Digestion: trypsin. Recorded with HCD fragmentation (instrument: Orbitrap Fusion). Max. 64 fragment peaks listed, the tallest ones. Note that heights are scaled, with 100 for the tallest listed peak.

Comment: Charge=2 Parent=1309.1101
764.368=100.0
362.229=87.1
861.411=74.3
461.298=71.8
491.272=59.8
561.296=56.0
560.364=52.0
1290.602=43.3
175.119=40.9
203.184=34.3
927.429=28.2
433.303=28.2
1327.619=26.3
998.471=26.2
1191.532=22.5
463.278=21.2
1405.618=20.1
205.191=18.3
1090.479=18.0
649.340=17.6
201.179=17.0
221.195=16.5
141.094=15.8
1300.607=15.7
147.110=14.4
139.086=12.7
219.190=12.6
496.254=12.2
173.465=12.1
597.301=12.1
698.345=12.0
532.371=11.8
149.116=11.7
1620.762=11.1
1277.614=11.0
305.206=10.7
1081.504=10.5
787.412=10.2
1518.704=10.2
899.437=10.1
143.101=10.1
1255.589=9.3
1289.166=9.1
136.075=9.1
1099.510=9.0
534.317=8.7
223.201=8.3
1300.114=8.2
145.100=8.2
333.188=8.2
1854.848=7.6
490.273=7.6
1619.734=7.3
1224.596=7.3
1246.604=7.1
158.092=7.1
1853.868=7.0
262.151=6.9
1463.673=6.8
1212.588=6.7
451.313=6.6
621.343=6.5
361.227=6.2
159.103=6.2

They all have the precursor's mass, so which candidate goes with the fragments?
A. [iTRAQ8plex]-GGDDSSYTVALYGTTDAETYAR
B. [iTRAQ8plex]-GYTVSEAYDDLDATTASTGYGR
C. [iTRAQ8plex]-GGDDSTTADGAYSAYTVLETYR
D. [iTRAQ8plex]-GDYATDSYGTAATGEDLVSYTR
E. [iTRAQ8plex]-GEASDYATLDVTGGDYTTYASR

Answer: E
The matched b and y ions number 2 for A, 8 for B, 2 for C, 3 for D and 23 for E.

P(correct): 0.99
Fragment annotation: 175.119 = y1 | 262.151 = y2 | 333.188 = y3 | 496.254 = y4 | 597.301 = y5 | 698.345 = y6 | 861.411 = y7 | 1090.479 = y10 | 1191.532 = y11 | 1290.602 = y12 | 1405.618 = y13 | 1518.704 = y14 | 1619.734 = y15 | 1853.868 = y17 | 362.229 = b1 | 491.272 = b2 | 649.340 = b4 | 764.368 = b5 | 927.429 = b6 | 998.471 = b7 | 1099.510 = b8 | 1212.588 = b9 | 1327.619 = b10 | 158.092 = y1-NH3 | 1081.504 = b8-H2O | 463.278 = a2 | 534.317 = a3 | 899.437 = a6 | 1300.114 = parent-H2O^2+ | 1300.607 = parent-NH3^2+ | 136.075 = immonium Y